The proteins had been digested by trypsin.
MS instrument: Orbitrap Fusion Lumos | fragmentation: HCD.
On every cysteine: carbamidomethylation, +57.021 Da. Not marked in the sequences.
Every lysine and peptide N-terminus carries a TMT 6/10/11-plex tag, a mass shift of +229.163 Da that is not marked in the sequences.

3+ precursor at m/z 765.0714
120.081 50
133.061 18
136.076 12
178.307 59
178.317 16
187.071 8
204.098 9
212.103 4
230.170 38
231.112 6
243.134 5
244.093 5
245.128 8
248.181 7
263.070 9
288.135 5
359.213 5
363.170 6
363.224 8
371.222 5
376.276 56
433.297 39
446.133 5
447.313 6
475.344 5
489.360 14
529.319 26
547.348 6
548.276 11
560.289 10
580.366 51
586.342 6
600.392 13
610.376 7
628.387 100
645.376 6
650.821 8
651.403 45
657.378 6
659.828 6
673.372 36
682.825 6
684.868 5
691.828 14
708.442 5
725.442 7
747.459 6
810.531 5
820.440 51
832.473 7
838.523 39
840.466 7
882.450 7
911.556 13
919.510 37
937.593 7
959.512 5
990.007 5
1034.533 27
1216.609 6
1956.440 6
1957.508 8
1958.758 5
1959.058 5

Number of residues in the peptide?
Peptide length = 17 residues.

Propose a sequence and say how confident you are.
SEGGLFVDM(+15.99)NSFLAFGK 0.99

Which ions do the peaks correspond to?
376.276: y1; 820.440: b6; 580.366: y3; 120.081: F immonium; 651.403: y4; 433.297: y2; 230.170: cleaved tag; 919.510: b7; 673.372: b5; 1034.533: b8; 911.556: y6; 560.289: b4; 263.070: internal-DM(+15.99); 187.071: internal-EG; 645.376: a5; 747.459: y5-NH3; 244.093: internal-EGG

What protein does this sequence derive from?
Ubiquitin carboxyl-terminal hydrolase 14 (UBP14, Q8L6Y1), residues 34 to 50; number of other genes with the same peptide: 3.

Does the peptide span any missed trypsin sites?
The peptide contains none.

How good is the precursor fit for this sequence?
Calc. m/z 765.0695, error +2.5 ppm.

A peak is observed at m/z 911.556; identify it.
m/z 911.556, ion y6, the last 6 residues (FLAFGK), charge 1+.